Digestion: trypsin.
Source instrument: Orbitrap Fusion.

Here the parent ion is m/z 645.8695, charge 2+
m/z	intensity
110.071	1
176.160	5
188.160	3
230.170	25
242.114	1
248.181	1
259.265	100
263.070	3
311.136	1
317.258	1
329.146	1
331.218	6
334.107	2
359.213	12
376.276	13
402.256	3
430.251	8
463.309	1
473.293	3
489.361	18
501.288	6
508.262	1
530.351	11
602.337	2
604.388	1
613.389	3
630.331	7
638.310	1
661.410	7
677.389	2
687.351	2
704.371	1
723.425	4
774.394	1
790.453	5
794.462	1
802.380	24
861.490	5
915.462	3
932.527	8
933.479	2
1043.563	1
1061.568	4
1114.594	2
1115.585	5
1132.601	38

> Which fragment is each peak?
intact tag	230.170
b6	802.380
y2	489.361
y1	376.276
b1	359.213
y7	932.527
b2	430.251
b4	630.331
y4	661.410
a1	331.218
b3	501.288
y5	790.453
y6	861.490
a2	402.256
b7	915.462
a3	473.293
b5	687.351
a4	602.337
y3	604.388
internal AAEG	329.146

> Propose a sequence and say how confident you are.
[+229.1629]-EAAEGDLK[+229.1629] (confident, 99%)

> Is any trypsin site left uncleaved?
Count: 0.

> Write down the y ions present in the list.
y1, y2, y3, y4, y5, y6 and y7.

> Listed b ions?
b1, b2, b3, b4, b5, b6 and b7.

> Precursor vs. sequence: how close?
The calculated m/z comes out at 645.8689, for an error of +0.9 ppm.